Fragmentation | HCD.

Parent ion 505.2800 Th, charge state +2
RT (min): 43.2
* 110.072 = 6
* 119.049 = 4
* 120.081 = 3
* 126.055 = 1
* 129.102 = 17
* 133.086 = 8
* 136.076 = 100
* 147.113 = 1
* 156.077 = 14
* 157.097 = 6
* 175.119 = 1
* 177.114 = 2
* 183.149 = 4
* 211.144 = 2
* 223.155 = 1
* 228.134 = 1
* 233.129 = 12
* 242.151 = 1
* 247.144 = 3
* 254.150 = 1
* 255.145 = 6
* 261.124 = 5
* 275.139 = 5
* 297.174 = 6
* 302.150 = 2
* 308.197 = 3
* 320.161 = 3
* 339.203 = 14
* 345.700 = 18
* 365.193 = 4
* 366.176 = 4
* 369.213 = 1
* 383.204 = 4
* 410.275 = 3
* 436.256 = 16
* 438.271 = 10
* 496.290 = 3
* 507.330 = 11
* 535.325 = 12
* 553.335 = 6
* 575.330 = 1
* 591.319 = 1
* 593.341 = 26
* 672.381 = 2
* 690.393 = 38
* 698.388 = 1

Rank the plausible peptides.
GVYPPIQVH (near certain)

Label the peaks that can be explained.
110.072 is imm. H | 129.102 is a2 | 136.076 is imm. Y | 156.077 is y1 | 157.097 is b2 | 183.149 is int(PI-CO) | 211.144 is int(PI) | 228.134 is int(QV) | 233.129 is int(YP-CO) | 242.151 is int(IQ) | 255.145 is y2 | 261.124 is int(YP) | 297.174 is y5^2 | 302.150 is b3-H2O | 308.197 is int(PPI) | 320.161 is b3 | 339.203 is int(PIQ) | 345.700 is y6^2 | 365.193 is y3-H2O | 366.176 is y3-NH3 | 383.204 is y3 | 436.256 is int(PPIQ) | 438.271 is int(PIQV) | 496.290 is y4 | 535.325 is int(PPIQV) | 593.341 is y5 | 690.393 is y6

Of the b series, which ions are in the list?
b2 and b3.

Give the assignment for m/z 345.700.
What appears at m/z 345.700 is y6^2, namely the last 6 residues (PPIQVH), charge 2+.

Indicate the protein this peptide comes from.
[Pyruvate dehydrogenase (acetyl-transferring)] kinase isozyme 1, mitochondrial (PDK1, Q15118), residues 296 to 304.